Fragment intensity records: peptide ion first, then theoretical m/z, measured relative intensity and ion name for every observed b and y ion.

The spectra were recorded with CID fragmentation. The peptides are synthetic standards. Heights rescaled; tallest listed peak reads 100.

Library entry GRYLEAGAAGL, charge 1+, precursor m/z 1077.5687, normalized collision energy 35
331.1976 <0.43>[y4] 377.1932 <6.49>[b3] 388.2191 <1.05>[y5] 459.2562 <3.57>[y6] 490.2773 <13.82>[b4]
588.2988 <2.90>[y7] 619.3198 <100.00>[b5] 690.3569 <13.57>[b6] 701.3828 <5.62>[y8] 747.3784 <12.14>[b7]
818.4155 <18.90>[b8] 864.4462 <1.40>[y9] 889.4526 <19.96>[b9] 946.4741 <39.67>[b10] 1020.5472 <5.98>[y10]

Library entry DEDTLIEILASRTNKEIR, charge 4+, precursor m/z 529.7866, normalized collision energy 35
175.1190 <3.97>[y1] 182.4517 <2.69>[y4^3+] 209.1264 <0.37>[y3^2+] 220.4660 <0.17>[y5^3+] 245.0768 <60.84>[b2]
254.1486 <1.70>[y6^3+] 273.1739 <1.25>[y4^2+] 288.2030 <24.93>[y2] 306.1823 <0.58>[y7^3+] 330.1954 <2.81>[y5^2+]
335.1930 <0.72>[y8^3+] 358.8720 <6.37>[y9^3+] 360.1038 <12.48>[b3] 380.7192 <0.82>[y6^2+] 396.5667 <15.56>[y10^3+]
417.2456 <6.08>[y3] 434.2614 <25.85>[y11^3+] 458.7698 <7.26>[y7^2+] 477.2756 <33.57>[y12^3+] 502.2858 <22.29>[y8^2+]
514.9703 <100.00>[y13^3+] 537.8044 <39.01>[y9^2+] 545.3406 <2.63>[y4] 567.3002 <1.23>[b15^3+] 574.2355 <8.95>[b5]
594.3464 <33.28>[y10^2+] 610.3144 <8.75>[b16^3+] 650.8884 <30.42>[y11^2+] 659.3835 <4.07>[y5] 667.7040 <31.15>[y17^3+]
687.3196 <8.09>[b6] 715.4097 <22.50>[y12^2+] 729.3777 <3.79>[b13^2+] 760.4312 <1.83>[y6] 771.9517 <13.60>[y13^2+]
786.3992 <1.06>[b14^2+] 816.3622 <11.68>[b7] 828.4938 <7.11>[y14^2+] 850.4467 <0.11>[b15^2+] 879.0176 <0.68>[y15^2+]
929.4462 <7.60>[b8] 971.5100 <0.08>[b17^2+] 1042.5303 <0.68>[b9] 1113.5674 <0.22>[b10]

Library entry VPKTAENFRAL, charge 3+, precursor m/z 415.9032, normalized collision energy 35
132.1019 <0.21>[y1] 180.1237 <0.01>[y3^2+] 197.1284 <0.93>[b2] 203.1390 <0.20>[y2] 249.1577 <0.21>[b5^2+]
253.6579 <0.38>[y4^2+] 310.6794 <1.15>[y5^2+] 313.6790 <1.46>[b6^2+] 325.2234 <0.06>[b3] 359.2401 <2.28>[y3]
370.7005 <1.17>[b7^2+] 375.2007 <0.17>[y6^2+] 410.7192 <0.01>[y7^2+] 426.2711 <0.05>[b4] 444.2347 <0.21>[b8^2+]
461.2431 <0.16>[y8^2+] 497.3082 <0.37>[b5] 506.3085 <3.88>[y4] 522.2853 <0.46>[b9^2+] 525.2905 <7.95>[y9^2+]
557.8038 <2.56>[b10^2+] 573.8170 <100.00>[y10^2+] 620.3515 <3.20>[y5] 626.3508 <1.26>[b6] 740.3937 <0.20>[b7]
749.3940 <0.12>[y6] 820.4312 <0.07>[y7] 921.4789 <0.75>[y8]

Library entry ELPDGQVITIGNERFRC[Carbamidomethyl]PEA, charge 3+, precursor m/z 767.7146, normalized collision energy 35
243.1339 <1.60>[b2] 316.1503 <0.26>[y3] 340.1867 <0.08>[b3] 455.2137 <0.22>[b4] 468.2294 <0.51>[y7^2+]
476.1810 <0.32>[y4] 512.2351 <0.27>[b5] 532.7507 <0.71>[y8^2+] 589.7722 <2.26>[y9^2+] 618.2830 <13.85>[y10^2+]
632.2820 <0.22>[y5] 640.2937 <0.61>[b6] 674.8250 <4.66>[y11^2+] 725.3488 <24.57>[y12^2+] 739.3621 <1.52>[b7]
779.3505 <0.39>[y6] 781.8908 <31.30>[y13^2+] 831.4250 <33.96>[y14^2+] 835.4308 <1.77>[b15^2+] 852.4462 <0.61>[b8]
895.4543 <5.59>[y15^2+] 923.9651 <9.03>[y16^2+] 935.4516 <0.93>[y7] 953.4938 <0.39>[b9] 981.4785 <7.76>[y17^2+]
993.4967 <0.36>[b17^2+] 1030.0049 <100.00>[y18^2+] 1064.4941 <0.14>[y8] 1066.5779 <0.28>[b10] 1086.5470 <0.29>[y19^2+]
1106.5444 <0.36>[b19^2+] 1123.5994 <0.06>[b11] 1178.5371 <0.08>[y9] 1235.5586 <0.02>[y10] 1237.6423 <0.08>[b12]
1348.6427 <0.18>[y11]

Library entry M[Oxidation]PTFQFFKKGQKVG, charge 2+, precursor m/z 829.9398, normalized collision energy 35
245.0954 <2.40>[b2] 303.2027 <7.28>[y3] 346.1431 <4.74>[b3] 431.2613 <11.97>[y4] 446.2742 <18.18>[y8^2+]
488.2827 <17.94>[y5] 493.2115 <7.19>[b4] 522.2546 <4.41>[b8^2+] 586.3021 <23.14>[b9^2+] 616.3777 <37.79>[y6]
621.2701 <88.33>[b5] 657.3719 <17.74>[y11^2+] 678.8421 <10.84>[b11^2+] 707.8957 <25.27>[y12^2+] 742.8896 <51.17>[b12^2+]
744.4727 <20.03>[y7] 756.4221 <32.64>[y13^2+] 768.3385 <14.70>[b6] 792.4238 <100.00>[b13^2+] 891.5411 <13.94>[y8]
915.4069 <6.62>[b7] 1038.6095 <15.67>[y9] 1043.5020 <6.99>[b8] 1166.6681 <13.99>[y10] 1171.5969 <17.96>[b9]
1228.6183 <3.45>[b10] 1313.7365 <7.29>[y11] 1356.6769 <3.94>[b11] 1414.7842 <1.60>[y12] 1484.7719 <0.98>[b12]

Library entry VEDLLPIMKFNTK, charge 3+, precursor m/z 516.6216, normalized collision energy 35
147.1128 <0.01>[y1] 229.1183 <9.31>[b2] 248.1605 <0.06>[y2] 255.1396 <0.04>[y4^2+] 319.1870 <0.16>[y5^2+]
344.1452 <2.31>[b3] 362.2034 <0.04>[y3] 441.2493 <0.08>[y7^2+] 457.2293 <0.75>[b4] 489.7757 <6.32>[y8^2+]
509.2718 <0.40>[y4] 546.3177 <5.64>[y9^2+] 570.3134 <0.46>[b5] 593.8307 <0.16>[b10^2+] 602.8597 <7.70>[y10^2+]
637.3668 <0.17>[y5] 650.8521 <0.05>[b11^2+] 660.3732 <100.00>[y11^2+] 667.3661 <0.19>[b6] 701.3760 <0.17>[b12^2+]
724.8945 <19.60>[y12^2+] 768.4073 <0.27>[y6] 780.4502 <0.07>[b7] 881.4913 <0.05>[y7] 911.4907 <0.05>[b8]
978.5441 <0.77>[y8] 1091.6282 <0.02>[y9]

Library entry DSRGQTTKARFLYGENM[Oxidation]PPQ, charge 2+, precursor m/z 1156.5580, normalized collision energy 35
341.1819 <3.40>[y3] 602.2603 <1.41>[y5] 645.2951 <1.06>[b6] 681.3679 <0.64>[b12^2+] 762.8995 <1.52>[b13^2+]
834.4141 <0.54>[y14^2+] 855.9315 <7.52>[b15^2+] 874.4377 <4.34>[b8] 912.9530 <4.88>[b16^2+] 945.4749 <5.52>[b9]
948.9673 <1.66>[y16^2+] 951.3876 <1.40>[y8] 986.4707 <10.43>[b17^2+] 1064.4717 <0.59>[y9] 1083.5234 <4.20>[b19^2+]
1099.0446 <100.00>[y19^2+] 1101.5759 <4.01>[b10] 1211.5402 <1.64>[y10] 1361.7284 <2.42>[b12] 1367.6412 <2.00>[y11]
1524.7917 <1.18>[b13] 1566.7733 <1.22>[y13] 1667.8210 <0.78>[y14] 1710.8558 <2.09>[b15] 1768.8687 <1.33>[y15]
1824.8987 <0.47>[b16] 1971.9341 <0.57>[b17]

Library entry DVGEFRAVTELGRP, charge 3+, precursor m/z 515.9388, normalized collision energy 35
215.1026 <6.34>[b2] 221.6423 <1.70>[y4^2+] 272.1241 <2.12>[b3] 272.1717 <2.12>[y2] 286.1635 <1.10>[y5^2+]
329.1932 <18.90>[y3] 336.6874 <6.11>[y6^2+] 352.6718 <1.08>[b6^2+] 386.2216 <0.90>[y7^2+] 388.1903 <3.27>[b7^2+]
401.1667 <6.49>[b4] 421.7402 <0.95>[y8^2+] 437.7245 <26.27>[b8^2+] 442.2773 <10.38>[y4] 488.2484 <24.33>[b9^2+]
552.7697 <11.58>[b10^2+] 571.3198 <6.00>[y5] 573.3250 <16.52>[y10^2+] 609.3117 <22.00>[b11^2+] 637.8224 <5.98>[b12^2+]
637.8462 <5.98>[y11^2+] 666.3569 <100.00>[y12^2+] 672.3675 <24.00>[y6] 704.3362 <0.73>[b6] 715.8730 <33.15>[b13^2+]
715.8912 <33.15>[y13^2+] 771.4359 <3.08>[y7] 775.3734 <3.28>[b7] 842.4730 <0.70>[y8] 874.4418 <5.36>[b8]
975.4894 <0.66>[b9] 1104.5320 <1.18>[b10]

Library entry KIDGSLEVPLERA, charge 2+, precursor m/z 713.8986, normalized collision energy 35
242.1863 <3.12>[b2] 246.1561 <4.24>[y2] 357.2133 <17.21>[b3] 372.2003 <0.28>[b7^2+] 375.1987 <1.80>[y3]
407.2269 <0.36>[y7^2+] 414.2347 <2.01>[b4] 470.2609 <0.94>[b9^2+] 488.2827 <2.08>[y4] 501.2667 <4.30>[b5]
507.2849 <0.33>[y9^2+] 585.3355 <100.00>[y5] 591.3243 <0.70>[b11^2+] 593.3091 <1.23>[y11^2+] 614.3508 <10.48>[b6]
649.8512 <6.06>[y12^2+] 669.3748 <11.82>[b12^2+] 684.4039 <48.58>[y6] 743.3934 <13.89>[b7] 813.4465 <40.23>[y7]
842.4618 <39.14>[b8] 926.5306 <26.37>[y8] 939.5146 <1.04>[b9] 1013.5626 <10.85>[y9] 1052.5986 <4.56>[b10]
1070.5841 <56.25>[y10] 1181.6412 <4.39>[b11] 1185.6110 <56.84>[y11] 1298.6951 <21.51>[y12]

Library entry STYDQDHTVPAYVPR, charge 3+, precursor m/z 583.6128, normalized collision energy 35
175.1190 <0.27>[y1] 186.1237 <0.05>[y3^2+] 189.0870 <2.81>[b2] 267.6554 <0.28>[y4^2+] 272.1717 <1.74>[y2]
303.1739 <0.05>[y5^2+] 351.7003 <100.00>[y6^2+] 352.1503 <28.71>[b3] 371.2401 <3.19>[y3] 401.2345 <1.29>[y7^2+]
451.7584 <0.39>[y8^2+] 467.1772 <1.51>[b4] 474.6883 <1.41>[b8^2+] 520.2878 <1.06>[y9^2+] 524.2225 <25.66>[b9^2+]
534.3035 <17.57>[y4] 572.7489 <1.36>[b10^2+] 577.8013 <0.07>[y10^2+] 595.2358 <0.41>[b5] 605.3406 <9.30>[y5]
608.2675 <2.52>[b11^2+] 689.7991 <3.00>[b12^2+] 699.3441 <7.21>[y12^2+] 702.3933 <70.85>[y6] 710.2628 <0.24>[b6]
739.3333 <0.80>[b13^2+] 780.8757 <41.11>[y13^2+] 787.8597 <0.18>[b14^2+] 801.4617 <0.70>[y7] 831.3995 <1.73>[y14^2+]
847.3217 <0.63>[b7] 902.5094 <0.64>[y8] 948.3694 <1.53>[b8] 1039.5684 <0.09>[y9] 1047.4377 <35.91>[b9]
1215.5277 <0.12>[b11] 1378.5909 <0.02>[b12]

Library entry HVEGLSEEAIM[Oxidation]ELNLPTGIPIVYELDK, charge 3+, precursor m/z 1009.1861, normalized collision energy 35
312.1610 <0.55>[b6^2+] 366.1772 <0.23>[b3] 375.2238 <1.18>[y3] 376.6823 <0.50>[b7^2+] 423.1987 <0.61>[b4]
440.2448 <0.77>[y7^2+] 504.2664 <3.15>[y4] 533.2642 <0.77>[b10^2+] 536.2827 <2.17>[b5] 545.3132 <1.39>[y9^2+]
573.8239 <0.39>[y10^2+] 623.3148 <0.37>[b6] 624.3477 <0.31>[y11^2+] 667.3297 <5.61>[y5] 672.8741 <21.34>[y12^2+]
727.8452 <5.42>[b13^2+] 729.4161 <6.72>[y13^2+] 752.3574 <2.27>[b7] 766.3981 <5.18>[y6] 841.4087 <100.00>[b15^2+]
842.9796 <13.64>[y15^2+] 879.4822 <2.51>[y7] 881.4000 <4.99>[b8] 889.9351 <1.38>[b16^2+] 907.5009 <1.41>[y16^2+]
940.4589 <6.43>[b17^2+] 952.4371 <4.75>[b9] 968.9697 <15.84>[b18^2+] 976.5350 <43.51>[y8] 981.0186 <6.07>[y17^2+]
1025.5117 <7.57>[b19^2+] 1037.5607 <0.27>[y18^2+] 1065.5211 <6.63>[b10] 1073.0792 <0.51>[y19^2+] 1074.0381 <2.06>[b20^2+]
1089.6190 <1.81>[y9] 1130.5801 <3.51>[b21^2+] 1146.6405 <5.51>[y10] 1180.1144 <4.08>[b22^2+] 1202.1218 <1.78>[y21^2+]
1212.5565 <3.29>[b11] 1245.6378 <2.89>[y22^2+] 1247.6882 <2.09>[y11] 1326.1672 <2.88>[b24^2+] 1344.7410 <49.12>[y12]
1395.2119 <1.64>[y25^2+] 1454.6832 <0.64>[b13] 1457.8250 <4.33>[y13] 1568.7261 <0.70>[b14] 1571.8679 <2.35>[y14]
1681.8102 <11.18>[b15] 1684.9520 <0.40>[y15]

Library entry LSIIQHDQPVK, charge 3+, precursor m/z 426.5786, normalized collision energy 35
147.1128 <0.47>[y1] 172.1206 <0.04>[y3^2+] 201.1234 <9.68>[b2] 236.1499 <0.03>[y4^2+] 246.1812 <0.10>[y2]
293.6634 <0.05>[y5^2+] 314.2074 <0.82>[b3] 343.2340 <1.04>[y3] 346.7081 <0.43>[b6^2+] 362.1928 <1.11>[y6^2+]
404.2216 <1.82>[b7^2+] 468.2509 <0.24>[b8^2+] 471.2926 <1.72>[y4] 482.7642 <20.13>[y8^2+] 539.3062 <100.00>[y9^2+]
555.3501 <0.20>[b5] 566.3115 <1.10>[b10^2+] 582.8222 <65.67>[y10^2+] 586.3195 <0.97>[y5] 723.3784 <1.43>[y6]
807.4359 <0.03>[b7] 851.4370 <0.67>[y7] 935.4945 <0.13>[b8] 964.5211 <0.12>[y8]